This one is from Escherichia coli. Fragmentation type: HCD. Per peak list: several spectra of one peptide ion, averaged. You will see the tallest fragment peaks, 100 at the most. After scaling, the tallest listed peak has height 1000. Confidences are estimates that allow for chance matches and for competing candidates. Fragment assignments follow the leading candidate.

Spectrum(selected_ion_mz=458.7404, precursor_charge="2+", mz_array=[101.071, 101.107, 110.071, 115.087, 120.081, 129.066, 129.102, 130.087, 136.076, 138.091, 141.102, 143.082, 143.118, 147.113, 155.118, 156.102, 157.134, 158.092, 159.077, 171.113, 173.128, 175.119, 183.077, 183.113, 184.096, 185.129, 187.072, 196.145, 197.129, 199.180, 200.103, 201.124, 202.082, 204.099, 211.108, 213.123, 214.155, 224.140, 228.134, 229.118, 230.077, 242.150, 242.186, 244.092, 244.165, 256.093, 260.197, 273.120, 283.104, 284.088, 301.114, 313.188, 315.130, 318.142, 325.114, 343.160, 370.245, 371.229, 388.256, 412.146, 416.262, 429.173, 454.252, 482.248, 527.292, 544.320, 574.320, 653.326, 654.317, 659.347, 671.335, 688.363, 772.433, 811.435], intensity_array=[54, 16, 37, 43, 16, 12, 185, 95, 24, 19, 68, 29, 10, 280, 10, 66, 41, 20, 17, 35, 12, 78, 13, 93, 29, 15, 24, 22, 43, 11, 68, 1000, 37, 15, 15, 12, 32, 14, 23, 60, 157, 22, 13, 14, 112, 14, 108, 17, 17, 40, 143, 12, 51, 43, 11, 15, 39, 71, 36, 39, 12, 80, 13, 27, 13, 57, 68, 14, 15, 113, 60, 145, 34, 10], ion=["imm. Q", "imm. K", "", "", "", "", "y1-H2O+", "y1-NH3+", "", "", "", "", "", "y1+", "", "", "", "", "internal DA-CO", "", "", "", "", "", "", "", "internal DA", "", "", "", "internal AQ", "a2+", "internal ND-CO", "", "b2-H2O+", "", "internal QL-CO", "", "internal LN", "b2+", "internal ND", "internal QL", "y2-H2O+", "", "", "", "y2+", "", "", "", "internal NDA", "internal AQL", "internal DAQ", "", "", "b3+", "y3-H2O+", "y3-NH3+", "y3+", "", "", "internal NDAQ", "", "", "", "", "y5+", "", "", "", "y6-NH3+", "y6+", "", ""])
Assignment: DLNDAQLK [very high]
Chemical formula: C38H65N11O15; Calculated monoisotopic mass: 915.4662 Da; Intensity explained: 68%; Backbone bonds with an ion: 5 of 7; Protein match: Flagellar M-ring protein (fliF, P25798); Protein positions: 226-233; Species: Escherichia coli; Stretches of unproven order: D1-L2, D4-A5